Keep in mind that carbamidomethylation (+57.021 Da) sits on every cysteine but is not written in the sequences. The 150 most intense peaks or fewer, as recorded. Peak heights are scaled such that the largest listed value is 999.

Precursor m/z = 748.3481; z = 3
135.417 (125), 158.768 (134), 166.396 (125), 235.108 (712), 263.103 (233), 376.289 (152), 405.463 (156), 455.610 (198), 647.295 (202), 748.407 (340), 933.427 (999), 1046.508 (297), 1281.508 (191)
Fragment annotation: y6 647.295, y9 +SAQ 933.427, y10 +L 1046.508, b2 +DF 263.103, a2 235.108
First choice: DFLDMFSQNVLSAQGNEAEK
Conf.: uncertain, 60%
Not ruled out: none of these (uncertain, 40%)

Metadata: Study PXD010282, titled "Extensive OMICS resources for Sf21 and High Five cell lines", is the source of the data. Species in the dataset: Spodoptera frugiperda and Trichoplusia ni. Experimental condition: strain: High Five; material: cells; extract: tryptic peptides, high pH reversed-phase prefractionated; method: MaxQuant Andromeda peak list, HCD FTMS. Digested with trypsin. Charge deconvolution was applied to those fragments whose charge was readable.